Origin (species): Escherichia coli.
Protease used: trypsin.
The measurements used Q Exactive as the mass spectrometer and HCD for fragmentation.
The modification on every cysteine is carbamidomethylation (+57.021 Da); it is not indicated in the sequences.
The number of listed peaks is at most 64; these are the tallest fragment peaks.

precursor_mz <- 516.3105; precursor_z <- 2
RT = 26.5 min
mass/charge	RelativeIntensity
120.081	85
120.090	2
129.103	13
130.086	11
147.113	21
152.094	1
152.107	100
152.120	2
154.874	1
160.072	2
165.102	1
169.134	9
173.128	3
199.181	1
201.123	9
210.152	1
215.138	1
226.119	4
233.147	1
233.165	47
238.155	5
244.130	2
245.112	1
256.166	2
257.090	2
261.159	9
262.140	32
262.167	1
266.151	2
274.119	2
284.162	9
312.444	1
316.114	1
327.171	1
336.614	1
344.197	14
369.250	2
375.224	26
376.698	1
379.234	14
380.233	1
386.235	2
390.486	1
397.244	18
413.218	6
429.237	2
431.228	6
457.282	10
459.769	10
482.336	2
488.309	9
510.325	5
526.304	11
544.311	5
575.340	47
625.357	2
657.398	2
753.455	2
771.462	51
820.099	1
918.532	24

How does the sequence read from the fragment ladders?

For the precursor at m/z 516.3105 in charge state 2+, the neutral mass is 1030.606 Da.

y-ion series, C-terminus onward, starting at 19.018 (water plus a proton):
y1 147.113: +128.095 = K
y2 262.140: +115.027 = D
y3 375.224: +113.084 = L/I
y4 488.309: +113.085 = L/I
y5 575.340: +87.031 = S
y(n) 771.462: +196.122 = a mass that would fit P + V
y(n) 918.532: +147.070 = F
MH+ exceeds the last y ion by 113.08, corresponding to L/I

The b series goes from the N-terminus, and its starting value is a proton (1.007):
b2 261.159: +260.152 = a mass that would fit F + L/I
b(n) 457.282: +196.123 = a mass that would fit P + V
b(n) 544.311: +87.029 = S
b(n) 657.398: +113.087 = L/I
Interval from the last b ion to the full peptide (MH+ less H2O): 356.21 = a gap, not read here

So far the sequence reads LF(196.123 Da)SLLDK, with masses in place of the unread parts. L is written for L/I.

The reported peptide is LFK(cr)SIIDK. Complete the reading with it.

196.123 = K(cr) (calculated 196.121)
Its calculated mass is 1030.606 Da, and the precursor gives 1030.606.

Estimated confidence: near certain, 99%
Fragment ions:
m/z 147.11: y1
m/z 262.14: y2
m/z 375.22: y3
m/z 488.31: y4
m/z 575.34: y5
m/z 771.46: y6
m/z 386.24: y6(2+)
m/z 918.53: y7
m/z 459.77: y7(2+)
m/z 261.16: b2
m/z 457.28: b3
m/z 544.31: b4
m/z 657.40: b5
m/z 129.10: y1-H2O
m/z 130.09: y1-NH3
m/z 244.13: y2-H2O
m/z 245.11: y2-NH3
m/z 526.30: b4-H2O
m/z 753.46: b6-NH3
m/z 233.17: a2
m/z 173.13: SI-CO internal
m/z 201.12: SI internal
m/z 256.17: K(cr)S-CO internal
m/z 266.15: K(cr)S-H2O internal
m/z 284.16: K(cr)S internal
m/z 344.20: FK(cr) internal
m/z 379.23: K(cr)SI-H2O internal
m/z 397.24: K(cr)SI internal
m/z 413.22: FK(cr)S-H2O internal
m/z 429.24: SIID internal
m/z 431.23: FK(cr)S internal
m/z 120.08: immonium F